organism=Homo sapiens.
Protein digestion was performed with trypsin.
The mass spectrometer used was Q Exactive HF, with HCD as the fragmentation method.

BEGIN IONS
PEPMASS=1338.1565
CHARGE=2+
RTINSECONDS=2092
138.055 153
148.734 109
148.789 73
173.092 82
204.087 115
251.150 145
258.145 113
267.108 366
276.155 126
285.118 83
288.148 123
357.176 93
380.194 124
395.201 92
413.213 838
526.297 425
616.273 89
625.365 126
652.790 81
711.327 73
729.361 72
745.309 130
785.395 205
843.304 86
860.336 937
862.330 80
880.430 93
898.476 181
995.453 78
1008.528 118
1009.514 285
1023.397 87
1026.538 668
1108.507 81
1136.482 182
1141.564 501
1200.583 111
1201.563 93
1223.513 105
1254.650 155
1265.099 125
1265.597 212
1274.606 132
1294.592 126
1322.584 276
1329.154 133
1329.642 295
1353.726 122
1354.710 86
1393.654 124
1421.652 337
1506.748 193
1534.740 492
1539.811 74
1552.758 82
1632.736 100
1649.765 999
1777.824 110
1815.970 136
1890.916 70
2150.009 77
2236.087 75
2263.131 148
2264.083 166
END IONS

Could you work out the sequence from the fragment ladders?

The precursor appears at m/z 1338.1565 with charge 2+; its neutral mass is 2674.298 Da.

y ladder from the C-terminus, baseline water + proton = 19.018:
y2 276.155: +257.137 = a gap consistent with E + K, or R + T
y3 413.213: +137.058 = H
y4 526.297: +113.084 = L/I
y5 625.365: +99.068 = V
y6 785.395: +160.030 = C(+57.02)
y7 898.476: +113.081 = L/I
y8 1026.538: +128.062 = Q
y9 1141.564: +115.026 = perhaps D
y10 1254.650: +113.086 = L/I
y11 1353.726: +99.076 = V
y 1539.811: +186.085 = a gap consistent with W, or S + V
y 1815.970: +276.159 = a gap consistent with L/I + Y
The gap from the last y ion to the whole peptide (MH+) is 859.34, which corresponds to an unassigned stretch

We read the b series from the N-terminus, starting from a proton (1.007):
b2 288.148: +287.141 = a gap consistent with M + R, or T + W
b 616.273: +328.125 = an unassigned stretch
b 745.309: +129.036 = E
b 860.336: +115.027 = D
b 1023.397: +163.061 = Y
b 1136.482: +113.085 = L/I
b 1223.513: +87.031 = S
b 1322.584: +99.071 = V
b 1421.652: +99.068 = V
b 1534.740: +113.088 = L/I
b 1649.765: +115.025 = perhaps D
b 1777.824: +128.059 = Q
b 1890.916: +113.092 = L/I
b 2150.009: +259.093 = a gap consistent with C(+57.02) + V, or M + Q

Putting the steps together: [287.141 Da][328.125 Da]EDYLSVVL[115.025 Da]QLC(cam)VLH[257.137 Da]. This is not a full sequence. L is written for L/I.

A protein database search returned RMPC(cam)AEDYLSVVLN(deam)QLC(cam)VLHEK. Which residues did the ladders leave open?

The gap of 287.141 is RM, calculated 287.142.
The gap of 328.125 is PC(cam)A, calculated 328.121.
The gap of 115.025 is N(deam), calculated 115.027.
The gap of 257.137 is EK, calculated 257.138.
Its calculated mass is 2674.292 Da, and the precursor gives 2674.298.

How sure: 99%
Assignments:
m/z 251.150: int. LH
m/z 258.145: y2-18
m/z 267.108: int. HE
m/z 276.155: y2
m/z 288.148: b2
m/z 357.176: int. LN(deam)Q
m/z 380.194: int. LHE
m/z 395.201: y3-18
m/z 413.213: y3
m/z 526.297: y4
m/z 616.273: b5
m/z 625.365: y5
m/z 652.790: b11-18^2
m/z 711.327: b12^2
m/z 745.309: b6
m/z 785.395: y6
m/z 843.304: b7-17
m/z 860.336: b7
m/z 898.476: y7
m/z 1008.528: y8-18
m/z 1009.514: y8-17
m/z 1023.397: b8
m/z 1026.538: y8
m/z 1136.482: b9
m/z 1141.564: y9
m/z 1200.583: b20^2
m/z 1223.513: b10
m/z 1254.650: y10
m/z 1265.099: b21^2
m/z 1265.597: b21^2 isotope
m/z 1294.592: a11
m/z 1322.584: b11
m/z 1329.154: p-18^2
m/z 1329.642: p-17^2
m/z 1353.726: y11
m/z 1393.654: a12
m/z 1421.652: b12
m/z 1506.748: a13
m/z 1534.740: b13
m/z 1539.811: y13
m/z 1632.736: b14-17
m/z 1649.765: b14
m/z 1777.824: b15
m/z 1815.970: y15
m/z 1890.916: b16
m/z 2150.009: b18